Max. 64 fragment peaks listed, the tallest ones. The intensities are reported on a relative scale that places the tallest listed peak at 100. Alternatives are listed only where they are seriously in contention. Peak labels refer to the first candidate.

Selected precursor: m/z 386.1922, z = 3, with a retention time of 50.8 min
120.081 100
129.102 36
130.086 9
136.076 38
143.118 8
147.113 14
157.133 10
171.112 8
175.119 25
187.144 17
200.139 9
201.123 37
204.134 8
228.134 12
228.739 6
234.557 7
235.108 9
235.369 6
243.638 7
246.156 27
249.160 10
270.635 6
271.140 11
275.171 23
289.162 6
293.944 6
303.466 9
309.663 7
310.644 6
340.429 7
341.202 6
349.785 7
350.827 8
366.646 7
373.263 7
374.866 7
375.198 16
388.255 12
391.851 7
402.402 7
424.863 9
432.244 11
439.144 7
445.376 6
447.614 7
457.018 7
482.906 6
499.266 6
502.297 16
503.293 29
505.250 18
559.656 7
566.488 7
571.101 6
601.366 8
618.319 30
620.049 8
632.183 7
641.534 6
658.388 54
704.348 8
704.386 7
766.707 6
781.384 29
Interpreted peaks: 175.119 y1, 246.156 y2, 375.198 y3, 503.293 y4, 618.319 y5, 309.663 y5(2+), 781.384 y6, 505.250 y8(2+), 243.638 y4-NH3(2+), 235.108 a2, 120.081 imm. F, 136.076 imm. Y
Ranked matches: {"FDLYDKEAR": 0.99}
Modifications: none
Chemical formula: C52H77N13O17
Calculated mass: 1155.5560 Da
Error: -1.1 ppm
Share of listed intensity explained: 38%
Bonds covered: 7 of 8
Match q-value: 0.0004
Taxon: Chlamydomonas reinhardtii

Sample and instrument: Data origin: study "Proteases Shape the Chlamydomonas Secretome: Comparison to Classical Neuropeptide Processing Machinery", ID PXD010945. The sample was obtained from Chlamydomonas reinhardtii. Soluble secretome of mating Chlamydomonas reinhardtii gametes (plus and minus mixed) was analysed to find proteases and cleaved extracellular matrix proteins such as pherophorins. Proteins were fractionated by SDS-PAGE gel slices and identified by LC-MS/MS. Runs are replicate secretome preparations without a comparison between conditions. Sample conditions: material: soluble secretome of mating gametes; extract: SDS-PAGE gel slice, tryptic digest. Digestion was done with trypsin. Measured on Orbitrap Fusion.